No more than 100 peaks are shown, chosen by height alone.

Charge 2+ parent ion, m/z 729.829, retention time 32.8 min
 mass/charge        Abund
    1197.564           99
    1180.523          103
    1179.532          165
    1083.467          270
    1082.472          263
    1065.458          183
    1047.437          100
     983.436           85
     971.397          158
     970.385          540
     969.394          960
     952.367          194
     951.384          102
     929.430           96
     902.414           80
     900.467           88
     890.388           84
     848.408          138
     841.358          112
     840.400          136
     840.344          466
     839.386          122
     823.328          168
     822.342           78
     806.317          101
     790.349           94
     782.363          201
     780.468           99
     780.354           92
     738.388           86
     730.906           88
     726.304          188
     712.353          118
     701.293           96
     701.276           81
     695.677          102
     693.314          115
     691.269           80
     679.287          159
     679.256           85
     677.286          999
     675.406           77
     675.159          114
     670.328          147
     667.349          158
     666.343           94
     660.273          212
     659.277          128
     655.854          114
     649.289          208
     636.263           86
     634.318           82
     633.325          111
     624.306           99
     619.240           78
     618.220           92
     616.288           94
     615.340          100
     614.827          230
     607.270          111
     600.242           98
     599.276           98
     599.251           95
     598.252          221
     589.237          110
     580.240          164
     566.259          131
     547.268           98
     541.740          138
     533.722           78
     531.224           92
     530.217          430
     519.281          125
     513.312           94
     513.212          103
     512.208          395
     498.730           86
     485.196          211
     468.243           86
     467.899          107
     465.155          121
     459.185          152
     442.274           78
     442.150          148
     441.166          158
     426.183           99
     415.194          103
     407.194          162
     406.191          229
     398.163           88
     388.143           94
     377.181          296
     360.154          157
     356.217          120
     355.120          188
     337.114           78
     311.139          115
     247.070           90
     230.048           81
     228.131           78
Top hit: DQQSAFYEILNM
Conf.: 98%
PTMs: none
Elemental formula: C64H95N15O22S
Theoretical neutral mass: 1457.6497 Da
Share of listed intensity explained: 48%
Bonds covered: 6 of 11
Taxon: Staphylococcus aureus
Stretches of unproven order: D1-S4, L10-M12
Labelled peaks: 228.131 int. LN, 247.070 y2-NH3, 311.139 int. FY, 355.120 b3-NH3, 356.217 int. EIL, 360.154 y3-NH3, 377.181 y3, 415.194 int. QQSA, 441.166 b4-H2O, 442.150 b4-NH3, 459.185 b4, 512.208 b5-H2O, 513.212 b5-H2O iso1, 519.281 int. YEIL, 530.217 b5, 531.224 b5 iso1, 649.289 a6, 659.277 b6-H2O, 660.273 b6-NH3, 677.286 b6, 782.363 y6, 822.342 b7-H2O, 823.328 b7-NH3, 840.344 b7, 929.430 y7, 951.384 b8-H2O, 952.367 b8-NH3, 969.394 b8, 983.436 y8-NH3, 1065.458 b9-NH3, 1082.472 b9, 1083.467 b9 iso1, 1197.564 y10-H2O

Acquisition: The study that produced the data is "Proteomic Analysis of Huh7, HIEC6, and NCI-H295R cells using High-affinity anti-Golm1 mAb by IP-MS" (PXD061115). Source species: Homo sapiens. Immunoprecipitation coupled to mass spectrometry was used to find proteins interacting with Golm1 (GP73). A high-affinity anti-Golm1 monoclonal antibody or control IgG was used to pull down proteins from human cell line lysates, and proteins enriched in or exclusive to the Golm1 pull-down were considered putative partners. Experimental condition: strain: NCI-H295R; treatment: control IgG pull-down; extract: immunoprecipitation. Digestion of the proteins employed trypsin. Instrument: Bruker Daltonics timsTOF series.